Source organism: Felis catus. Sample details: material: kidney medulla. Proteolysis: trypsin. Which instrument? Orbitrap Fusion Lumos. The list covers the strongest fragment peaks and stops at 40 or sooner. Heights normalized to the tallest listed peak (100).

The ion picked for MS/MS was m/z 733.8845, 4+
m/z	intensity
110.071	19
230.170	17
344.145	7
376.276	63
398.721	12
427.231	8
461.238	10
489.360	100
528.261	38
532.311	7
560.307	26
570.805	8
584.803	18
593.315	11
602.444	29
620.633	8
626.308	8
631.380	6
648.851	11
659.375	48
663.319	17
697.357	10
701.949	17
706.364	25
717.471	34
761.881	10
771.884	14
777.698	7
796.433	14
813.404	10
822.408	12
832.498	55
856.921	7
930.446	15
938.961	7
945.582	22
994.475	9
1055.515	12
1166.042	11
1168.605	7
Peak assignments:
immonium H: 110.07
cleaved tag: 230.17
LDD internal: 344.15
y1: 376.28
y2: 489.36
y3: 602.44
b15(3+): 620.63
b10(2+): 648.85
b16(3+): 663.32
b11-H2O(2+): 697.36
b11(2+): 706.36
y4: 717.47
b12(2+): 771.88
b19(3+): 777.70
b13-H2O(2+): 813.40
b13(2+): 822.41
y5: 832.50
b14-H2O(2+): 856.92
b15(2+): 930.45
y6: 945.58
b16(2+): 994.48
b19(2+): 1166.04
Peptide call: AC(+57.02)VVHGSDLK(+229.16)DMTSEQLDDILK(+229.16) [99%]
Formula: C119[13C]8H212N30[15N]2O42S2; Cleavages seen: 11 of 21; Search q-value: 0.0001; Source protein: Sodium/potassium-transporting ATPase subunit alpha (ATP1A1, A0ABI8A2Q4); Observed mass: 2931.509 Da; Stretches of unproven order: A1-K10, S14-E15